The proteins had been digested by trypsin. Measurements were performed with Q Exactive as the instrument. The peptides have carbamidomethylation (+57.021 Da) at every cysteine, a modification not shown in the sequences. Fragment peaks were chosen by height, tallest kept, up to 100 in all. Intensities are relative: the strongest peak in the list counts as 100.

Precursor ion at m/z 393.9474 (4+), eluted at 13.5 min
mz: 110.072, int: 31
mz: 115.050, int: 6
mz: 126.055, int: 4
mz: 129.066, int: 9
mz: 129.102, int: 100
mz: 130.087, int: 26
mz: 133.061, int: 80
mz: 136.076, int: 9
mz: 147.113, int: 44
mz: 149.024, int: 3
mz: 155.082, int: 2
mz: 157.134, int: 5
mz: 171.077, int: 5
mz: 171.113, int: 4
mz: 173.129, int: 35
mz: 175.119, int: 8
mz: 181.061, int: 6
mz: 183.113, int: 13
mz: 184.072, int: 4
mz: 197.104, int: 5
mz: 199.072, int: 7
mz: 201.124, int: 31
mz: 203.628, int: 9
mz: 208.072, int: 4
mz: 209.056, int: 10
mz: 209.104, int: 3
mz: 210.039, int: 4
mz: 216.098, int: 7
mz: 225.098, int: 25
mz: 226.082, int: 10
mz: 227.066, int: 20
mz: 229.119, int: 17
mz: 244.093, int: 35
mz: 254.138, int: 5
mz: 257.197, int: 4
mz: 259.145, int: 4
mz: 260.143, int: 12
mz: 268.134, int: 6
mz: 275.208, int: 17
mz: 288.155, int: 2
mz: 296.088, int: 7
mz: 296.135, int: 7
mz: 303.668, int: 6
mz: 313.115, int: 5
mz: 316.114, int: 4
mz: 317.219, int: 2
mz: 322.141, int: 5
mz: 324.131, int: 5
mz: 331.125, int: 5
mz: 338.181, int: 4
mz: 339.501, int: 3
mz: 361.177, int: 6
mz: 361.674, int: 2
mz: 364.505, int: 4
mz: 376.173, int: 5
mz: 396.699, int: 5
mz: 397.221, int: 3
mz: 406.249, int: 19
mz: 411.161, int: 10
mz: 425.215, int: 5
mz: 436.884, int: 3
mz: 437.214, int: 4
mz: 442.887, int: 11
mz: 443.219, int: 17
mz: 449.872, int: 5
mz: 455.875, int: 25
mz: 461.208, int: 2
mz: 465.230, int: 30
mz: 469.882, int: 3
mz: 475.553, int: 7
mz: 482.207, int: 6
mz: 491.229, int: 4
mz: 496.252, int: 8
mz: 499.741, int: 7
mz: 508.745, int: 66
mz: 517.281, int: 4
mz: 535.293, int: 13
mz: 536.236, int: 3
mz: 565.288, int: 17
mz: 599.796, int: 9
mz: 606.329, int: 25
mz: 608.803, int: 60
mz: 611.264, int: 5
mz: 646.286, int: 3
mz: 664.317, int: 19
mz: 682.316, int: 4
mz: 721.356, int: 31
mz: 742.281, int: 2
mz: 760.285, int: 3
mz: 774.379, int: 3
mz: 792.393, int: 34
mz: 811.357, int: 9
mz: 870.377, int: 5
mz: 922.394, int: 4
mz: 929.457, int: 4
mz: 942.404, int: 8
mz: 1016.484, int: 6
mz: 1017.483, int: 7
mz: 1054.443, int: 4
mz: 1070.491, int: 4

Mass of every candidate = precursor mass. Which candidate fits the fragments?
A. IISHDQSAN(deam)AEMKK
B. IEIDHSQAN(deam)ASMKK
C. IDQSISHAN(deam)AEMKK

Best fit: C
Matched b and y ion counts: 11 for A, 4 for B and 18 for C.

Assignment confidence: very high, 99%
Fragment matches: 129.10 [y1-H2O+], 508.75 [y9++], 608.80 [y11++], 147.11 [y1+], 244.09 [int. DQ], 792.39 [y7+], 110.07 [imm. H], 201.12 [a2+], 721.36 [y6+], 465.23 [y8++], 130.09 [y1-NH3+], 225.10 [int. SH], 606.33 [y5+], 406.25 [y3+], 664.32 [y12-NH3++], 565.29 [y10++], 229.12 [b2+], 275.21 [y2+], 535.29 [y4+], 260.14 [int. MK], 411.16 [int. SHAN(deam)], 203.63 [y3++], 599.80 [y11-H2O++], 499.74 [y9-H2O++], 296.14 [int. SHA], 216.10 [int. QS], 1017.48 [y9+ isotope], 1016.48 [y9+], 303.67 [y5++], 313.12 [int. DQS-H2O], 197.10 [int. SH-CO], 396.70 [y7++], 324.13 [int. HAN(deam)], 331.13 [int. DQS], 425.22 [int. SISH], 929.46 [y8+], 517.28 [y4-H2O+], 257.20 [y2-H2O+], 338.18 [int. ISH], 316.11 [int. N(deam)AE], 259.15 [y4-H2O++], 339.50 [y9+++], 209.10 [int. HA], 774.38 [y7-H2O+], 288.16 [int. SIS]